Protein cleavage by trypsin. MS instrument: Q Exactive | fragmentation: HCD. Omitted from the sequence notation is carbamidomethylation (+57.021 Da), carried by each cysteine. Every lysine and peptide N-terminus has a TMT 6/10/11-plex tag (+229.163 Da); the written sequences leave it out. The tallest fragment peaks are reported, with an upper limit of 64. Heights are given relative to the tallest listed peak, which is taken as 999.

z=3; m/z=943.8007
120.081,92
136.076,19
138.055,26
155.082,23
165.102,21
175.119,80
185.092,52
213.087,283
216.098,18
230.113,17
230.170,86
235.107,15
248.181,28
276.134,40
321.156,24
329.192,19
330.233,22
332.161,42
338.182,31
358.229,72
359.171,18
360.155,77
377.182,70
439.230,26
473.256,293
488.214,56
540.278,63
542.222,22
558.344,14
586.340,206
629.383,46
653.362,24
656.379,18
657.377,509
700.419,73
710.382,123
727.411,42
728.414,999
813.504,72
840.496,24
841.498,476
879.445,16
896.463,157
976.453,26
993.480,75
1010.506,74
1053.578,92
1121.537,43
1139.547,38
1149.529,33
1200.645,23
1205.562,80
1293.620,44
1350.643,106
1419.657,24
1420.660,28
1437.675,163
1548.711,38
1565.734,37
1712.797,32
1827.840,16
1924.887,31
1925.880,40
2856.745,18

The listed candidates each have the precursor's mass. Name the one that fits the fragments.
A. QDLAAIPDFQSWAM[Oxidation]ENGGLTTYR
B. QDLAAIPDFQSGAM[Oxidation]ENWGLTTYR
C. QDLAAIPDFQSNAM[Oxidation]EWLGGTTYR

Option B. Matched b and y ions: 15 for A, 17 for B and 12 for C.

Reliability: high, 90%
Matched peaks:
y1	175.119
y2	338.182
y3	439.230
y4	540.278
y5	653.362
y6	710.382
y7	896.463
y8	1010.506
y9	1139.547
b1	358.229
b2	473.256
b3	586.340
b4	657.377
b5	728.414
b6	841.498
b8	1053.578
b9	1200.645
y2-NH3	321.156
y8-NH3	993.480
y9-H2O	1121.537
y11-CH4SO	1293.620
y12-CH4SO	1350.643
y13-CH4SO	1437.675
y14-CH4SO	1565.734
y15-CH4SO	1712.797
y16-CH4SO	1827.840
y17-CH4SO	1924.887
a1	330.233
a3	558.344
a4	629.383
a5	700.419
a6	813.504
int. PD-CO	185.092
int. PD	213.087
int. QS	216.098
int. FQ	276.134
int. PDF	360.155
int. PDFQ	488.214
F immonium	120.081
Y immonium	136.076
tag ion	230.170
y17-CH4SO isotope	1925.880